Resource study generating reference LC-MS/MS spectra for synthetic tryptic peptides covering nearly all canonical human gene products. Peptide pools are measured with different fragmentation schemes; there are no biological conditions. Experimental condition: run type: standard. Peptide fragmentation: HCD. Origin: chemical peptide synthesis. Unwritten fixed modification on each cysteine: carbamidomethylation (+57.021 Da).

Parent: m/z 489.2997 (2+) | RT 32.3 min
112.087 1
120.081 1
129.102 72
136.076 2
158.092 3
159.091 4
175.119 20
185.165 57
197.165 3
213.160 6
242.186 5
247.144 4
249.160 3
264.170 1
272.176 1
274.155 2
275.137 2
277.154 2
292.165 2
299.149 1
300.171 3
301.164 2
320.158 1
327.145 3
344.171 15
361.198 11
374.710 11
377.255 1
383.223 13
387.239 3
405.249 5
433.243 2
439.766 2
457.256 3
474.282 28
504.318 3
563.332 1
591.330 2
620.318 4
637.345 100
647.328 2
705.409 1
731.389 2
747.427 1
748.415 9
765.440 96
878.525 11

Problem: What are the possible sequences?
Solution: VIKYIWR (99%)

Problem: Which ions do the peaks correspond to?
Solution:
ion	m/z
immonium R-NH3	112.087
immonium Y	136.076
y1-NH3+	158.092
immonium W	159.091
y1+	175.119
a2+	185.165
b2+	213.160
int(IK)	242.186
int(YI-CO)	249.160
int(KY-CO)	264.170
int(IW-CO)	272.176
int(YI)	277.154
int(KY)	292.165
int(IW)	300.171
y2-NH3+	344.171
y2+	361.198
y5-NH3++	374.710
y5++	383.223
int(IKY)	405.249
y6++	439.766
y3-NH3+	457.256
y3+	474.282
b4+	504.318
int(KYIW)	591.330
y4-NH3+	620.318
y4+	637.345
y5-NH3+	748.415
y5+	765.440
y6+	878.525